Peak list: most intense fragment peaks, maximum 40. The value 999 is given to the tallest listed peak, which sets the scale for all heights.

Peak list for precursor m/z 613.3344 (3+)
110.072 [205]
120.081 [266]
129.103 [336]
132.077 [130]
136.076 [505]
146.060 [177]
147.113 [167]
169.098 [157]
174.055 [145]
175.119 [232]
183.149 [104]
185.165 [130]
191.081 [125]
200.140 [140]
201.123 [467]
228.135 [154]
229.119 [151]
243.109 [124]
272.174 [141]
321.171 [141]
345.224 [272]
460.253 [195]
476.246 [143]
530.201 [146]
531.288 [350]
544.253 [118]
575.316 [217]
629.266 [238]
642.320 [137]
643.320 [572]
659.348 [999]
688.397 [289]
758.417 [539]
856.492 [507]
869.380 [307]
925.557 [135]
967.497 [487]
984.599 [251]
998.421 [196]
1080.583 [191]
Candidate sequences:
#1 GSVYHVPLNIVQADAVR: firm
Modifications: none | Theoretical neutral mass: 1836.9846 Da | Mass error: -1.8 ppm | Matched intensity: 51% | Bond coverage: 9 of 16 | Precursor neutral mass: 1836.981 Da
Peak labels:
110.072 [205] = immonium H
120.081 [266] = none
129.103 [336] = none
132.077 [130] = none
136.076 [505] = immonium Y
146.060 [177] = none
147.113 [167] = none
169.098 [157] = none
174.055 [145] = none
175.119 [232] = y1
183.149 [104] = none
185.165 [130] = none
191.081 [125] = none
200.140 [140] = internal LN-CO
201.123 [467] = none
228.135 [154] = internal LN
229.119 [151] = none
243.109 [124] = none
272.174 [141] = none
321.171 [141] = y6-H2O 2+
345.224 [272] = y3
460.253 [195] = y4
476.246 [143] = none
530.201 [146] = none
531.288 [350] = y5
544.253 [118] = b5
575.316 [217] = none
629.266 [238] = none
642.320 [137] = y6-NH3
643.320 [572] = b6
659.348 [999] = y6
688.397 [289] = none
758.417 [539] = y7
856.492 [507] = none
869.380 [307] = none
925.557 [135] = none
967.497 [487] = b9
984.599 [251] = none
998.421 [196] = none
1080.583 [191] = b10

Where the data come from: The enzyme used for digestion was trypsin. Note that fragmentation was by HCD.